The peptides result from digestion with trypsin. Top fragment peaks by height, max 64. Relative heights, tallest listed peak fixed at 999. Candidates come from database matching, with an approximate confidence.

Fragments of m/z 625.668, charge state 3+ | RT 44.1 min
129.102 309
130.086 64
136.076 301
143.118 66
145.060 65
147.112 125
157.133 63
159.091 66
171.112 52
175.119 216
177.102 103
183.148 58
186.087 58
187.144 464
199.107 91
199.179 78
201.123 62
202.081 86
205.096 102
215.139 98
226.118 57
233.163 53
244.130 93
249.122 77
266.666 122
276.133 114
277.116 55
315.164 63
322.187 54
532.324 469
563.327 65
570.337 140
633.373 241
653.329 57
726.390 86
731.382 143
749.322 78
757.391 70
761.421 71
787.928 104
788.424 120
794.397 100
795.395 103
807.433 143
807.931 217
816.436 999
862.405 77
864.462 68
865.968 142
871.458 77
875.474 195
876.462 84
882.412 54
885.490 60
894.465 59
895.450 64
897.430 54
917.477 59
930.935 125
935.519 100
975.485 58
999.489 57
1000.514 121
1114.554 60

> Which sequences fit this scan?
1. SGVGLRPGFEGGQTPLFR (prob. 0.99)

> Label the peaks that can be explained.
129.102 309 none
130.086 64 none
136.076 301 none
143.118 66 internal GL-28
145.060 65 b_2
147.112 125 none
157.133 63 none
159.091 66 none
171.112 52 internal GL
175.119 216 y_1
177.102 103 internal GF-28
183.148 58 none
186.087 58 internal GQ
187.144 464 none
199.107 91 internal TP
199.179 78 none
201.123 62 none
202.081 86 none
205.096 102 internal GF
215.139 98 none
226.118 57 b_3-18
233.163 53 none
244.130 93 b_3
249.122 77 internal FE-28
266.666 122 y_4^2
276.133 114 none
277.116 55 internal FE
315.164 63 none
322.187 54 y_2
532.324 469 y_4
563.327 65 none
570.337 140 b_6
633.373 241 y_5
653.329 57 y_12^2
726.390 86 none
731.382 143 y_13^2
749.322 78 none
757.391 70 none
761.421 71 y_6
787.928 104 y_14^2
788.424 120 y_14^2 M+1
794.397 100 none
795.395 103 none
807.433 143 y_15-18^2
807.931 217 y_15-17^2
816.436 999 y_15^2
862.405 77 none
864.462 68 none
865.968 142 y_16^2
871.458 77 none
875.474 195 y_8
876.462 84 none
882.412 54 none
885.490 60 none
894.465 59 none
895.450 64 none
897.430 54 none
917.477 59 none
930.935 125 none
935.519 100 none
975.485 58 none
999.489 57 none
1000.514 121 b_10
1114.554 60 b_12

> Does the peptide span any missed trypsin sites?
Count: 0.

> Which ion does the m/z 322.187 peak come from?
You are looking at y_2 at m/z 322.187, which corresponds to the last 2 residues (FR), charge 1+.

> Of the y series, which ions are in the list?
y1, y2, y4, y5, y6, y8, y12, y13, y14, y15 and y16.

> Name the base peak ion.
The signal at m/z 816.436 is annotated y_15^2: the last 15 residues (GLRPGFEGGQTPLFR), charge 2+.